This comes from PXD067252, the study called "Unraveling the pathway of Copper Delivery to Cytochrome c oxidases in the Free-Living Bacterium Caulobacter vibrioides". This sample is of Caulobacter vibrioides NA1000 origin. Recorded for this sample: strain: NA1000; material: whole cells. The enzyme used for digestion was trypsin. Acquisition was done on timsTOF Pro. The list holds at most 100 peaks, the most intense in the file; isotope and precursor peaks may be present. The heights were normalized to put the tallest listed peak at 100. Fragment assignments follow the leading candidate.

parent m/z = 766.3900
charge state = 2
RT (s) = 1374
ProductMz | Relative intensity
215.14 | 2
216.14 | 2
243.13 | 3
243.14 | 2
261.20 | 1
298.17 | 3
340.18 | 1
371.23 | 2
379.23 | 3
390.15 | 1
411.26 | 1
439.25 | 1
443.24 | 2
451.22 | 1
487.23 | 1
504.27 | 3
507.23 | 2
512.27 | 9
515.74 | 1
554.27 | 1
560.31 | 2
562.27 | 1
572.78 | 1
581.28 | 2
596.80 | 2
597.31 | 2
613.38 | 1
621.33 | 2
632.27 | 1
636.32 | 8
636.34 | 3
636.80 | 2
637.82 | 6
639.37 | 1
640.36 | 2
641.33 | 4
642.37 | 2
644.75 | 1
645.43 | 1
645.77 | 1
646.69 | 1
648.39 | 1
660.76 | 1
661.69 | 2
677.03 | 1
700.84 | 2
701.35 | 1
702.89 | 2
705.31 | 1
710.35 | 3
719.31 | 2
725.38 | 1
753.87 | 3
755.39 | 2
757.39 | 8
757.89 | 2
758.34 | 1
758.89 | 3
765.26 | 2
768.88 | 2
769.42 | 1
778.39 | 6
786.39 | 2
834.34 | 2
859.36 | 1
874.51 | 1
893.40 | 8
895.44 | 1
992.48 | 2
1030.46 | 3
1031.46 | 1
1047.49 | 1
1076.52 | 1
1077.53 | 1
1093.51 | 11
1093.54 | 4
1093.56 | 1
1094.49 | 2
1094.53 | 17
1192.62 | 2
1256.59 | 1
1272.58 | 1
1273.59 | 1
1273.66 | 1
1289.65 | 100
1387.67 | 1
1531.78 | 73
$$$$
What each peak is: 504.27 = y4; 641.33 = y5 +H; 778.39 = y6 +H; 893.40 = y7 +D; 992.48 = y8 +V; 1093.54 = y9 +T; 1192.62 = y10 +V; 596.80 = y10^2+; 1289.65 = y11 +P; 243.13 = b2 +LE; 340.18 = b3 +P; 439.25 = b4 +V; 639.37 = b6 +TV; 1272.58 = b11; 636.80 = b11^2+; 371.23 = y3-H2O; 487.23 = y4-NH3; 1076.52 = y9-NH3; 636.32 = y11-H2O^2+; 700.84 = y12-H2O^2+; 215.14 = a2; 757.39 = p-H2O^2+; 1531.78 = p; 512.27 = PVTVD internal; 597.31 = y10^2+ M+1; 1077.53 = y9-NH3 M+1
Likeliest peptide: LEPVTVDHHDELK
Probability correct: 99%
Modifications: none
Calculated monoisotopic mass: 1530.7678 Da
Error: -1.5 ppm
Intensity explained: 67%
Bond coverage: 9 of 12
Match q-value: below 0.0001
Neutral mass: 1530.765 Da
Order not shown by the fragments: L1-E2, D10-E11, L12-K13